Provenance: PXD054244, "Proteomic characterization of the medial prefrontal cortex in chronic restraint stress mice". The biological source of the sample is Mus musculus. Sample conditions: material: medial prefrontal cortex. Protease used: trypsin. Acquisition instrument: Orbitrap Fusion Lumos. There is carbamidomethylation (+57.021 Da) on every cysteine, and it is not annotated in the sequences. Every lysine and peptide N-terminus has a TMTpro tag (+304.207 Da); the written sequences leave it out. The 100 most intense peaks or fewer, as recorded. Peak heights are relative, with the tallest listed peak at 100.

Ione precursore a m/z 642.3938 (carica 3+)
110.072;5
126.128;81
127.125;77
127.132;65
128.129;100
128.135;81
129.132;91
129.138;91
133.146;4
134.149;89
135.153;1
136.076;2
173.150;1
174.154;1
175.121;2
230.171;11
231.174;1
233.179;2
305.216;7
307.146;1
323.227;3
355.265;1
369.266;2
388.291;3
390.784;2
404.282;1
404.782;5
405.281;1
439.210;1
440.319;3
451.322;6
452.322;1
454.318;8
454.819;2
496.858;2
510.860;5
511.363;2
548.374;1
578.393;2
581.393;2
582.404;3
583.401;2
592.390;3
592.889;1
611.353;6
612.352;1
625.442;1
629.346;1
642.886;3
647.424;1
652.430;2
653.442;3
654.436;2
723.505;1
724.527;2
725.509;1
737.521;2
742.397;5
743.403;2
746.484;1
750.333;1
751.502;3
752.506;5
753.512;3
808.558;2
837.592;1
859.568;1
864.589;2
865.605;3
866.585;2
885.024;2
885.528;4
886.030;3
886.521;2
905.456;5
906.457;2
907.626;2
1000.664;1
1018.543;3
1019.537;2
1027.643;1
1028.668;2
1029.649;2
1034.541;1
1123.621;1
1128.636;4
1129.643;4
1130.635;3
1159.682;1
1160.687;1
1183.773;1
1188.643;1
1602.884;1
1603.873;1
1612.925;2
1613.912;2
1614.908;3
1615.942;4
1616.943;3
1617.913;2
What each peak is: 451.322 = y1; 611.353 = y2; 742.397 = y3; 905.456 = y4; 1018.543 = y5; 1188.643 = y7; 737.521 = b1; 369.266 = b1^2; 808.558 = b2; 404.782 = b2^2; 907.626 = b3; 454.318 = b3^2; 510.860 = b4^2; 1183.773 = b5; 592.390 = b5^2; 136.076 = immonium Y; 305.216 = intact tag; 126.128 = tag reporter; 127.125 = tag reporter; 127.132 = tag reporter; 128.129 = tag reporter; 128.135 = tag reporter; 129.132 = tag reporter; 129.138 = tag reporter; 133.146 = tag reporter; 134.149 = tag reporter; 135.153 = tag reporter; 405.281 = b2^2 13C; 452.322 = y1 13C; 454.819 = b3^2 13C; 511.363 = b4^2 13C; 592.889 = b5^2 13C; 612.352 = y2 13C; 743.403 = y3 13C; 906.457 = y4 13C
Ranked matches:
#1 KAVLYMCK (firm, 99%)
Mods: only the fixed ones
Calculated mass: 1924.1460 Da
Matched intensity: 84%
Backbone bonds with an ion: 7 of 7
Source protein: Prostaglandin-H2 D-isomerase (Ptgds, O09114)
Protein positions: 59-66
Stretches of unproven order: none